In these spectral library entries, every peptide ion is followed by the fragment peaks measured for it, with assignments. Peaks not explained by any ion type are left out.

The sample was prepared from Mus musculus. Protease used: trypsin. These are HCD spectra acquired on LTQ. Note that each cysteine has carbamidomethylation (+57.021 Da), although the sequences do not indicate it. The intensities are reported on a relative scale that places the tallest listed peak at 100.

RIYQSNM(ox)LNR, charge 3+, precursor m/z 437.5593
136.076	74	Imm-Y
157.108	14	y1-H2O
175.119	34	y1
242.197	16	a2
270.193	49	b2
272.135	39	y2-NH3
289.162	63	y2
292.127	12	int. YQ
402.246	91	y3
405.210	12	int. IYQ
405.260	27	a3
433.256	100	b3
485.283	60	y4-CH4SO
533.317	11	a4
549.281	40	y4
561.314	58	b4
599.326	23	y5-CH4SO
630.334	29	b5-H2O
648.344	15	b5
663.323	16	y5
733.326	12	y6-NH3
734.394	12	a6
745.364	13	b6-NH3
762.389	41	b6
909.415	10	b7
Match confidence: 99%

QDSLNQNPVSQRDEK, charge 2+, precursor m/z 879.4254
147.113	15	y1
226.082	15	b2-H2O
243.108	20	int. NQ
244.093	31	b2
258.145	28	y2-H2O
276.155	42	y2
313.114	18	b3-H2O
314.099	7	b3-NH3
331.125	23	b3
391.182	7	y3
426.198	10	b4-H2O
427.182	11	b4-NH3
540.241	14	b5-H2O
541.227	10	b5-NH3
547.284	19	y4
558.253	16	b5
668.301	8	b6-H2O
669.285	20	b6-NH3
675.343	16	y5
732.846	9	b13-H2O++
757.882	10	y13++
762.373	64	y6
782.342	11	b7-H2O
783.328	25	b7-NH3
800.353	13	b7
861.438	12	y7
870.415	7	prec-H2O++
870.919	85	prec-NH3++
940.487	9	y8-H2O
941.474	15	y8-NH3
958.495	100	y8
1055.512	8	y9-NH3
1072.537	53	y9
1183.578	16	y10-NH3
1200.592	20	y10
1201.596	28	y10 isotope
1314.640	22	y11
Match confidence: 99%

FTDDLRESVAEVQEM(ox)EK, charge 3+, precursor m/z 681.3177
130.086	10	y1-NH3
147.113	18	y1
201.087	24	int. AE
221.128	100	a2
249.123	51	b2
258.145	12	y2-H2O
359.192	18	y3-CH4SO
423.190	41	y3
473.718	18	b8-H2O++
488.234	21	y4-CH4SO
534.223	12	y4-H2O
552.234	44	y4
616.293	24	y5-CH4SO
662.281	21	y5-H2O
663.265	36	y5-NH3
715.361	36	y6-CH4SO
750.389	38	y13-CH4SO++
779.359	60	y6
782.388	40	y13++
807.902	13	y14-CH4SO++
839.901	14	y14++
844.402	21	y7-CH4SO
865.416	56	y15-CH4SO++
888.413	12	y15-H2O++
890.393	12	y7-H2O
897.414	64	y15++
908.401	39	y7
915.441	36	y8-CH4SO
915.940	48	y16-CH4SO++
936.442	13	a8
946.426	14	b8-H2O
947.940	45	y16++
964.436	51	b8
979.439	41	y8
1035.508	26	a9
1063.506	38	b9
1134.544	38	b10
1263.585	52	b11
Match confidence: 99%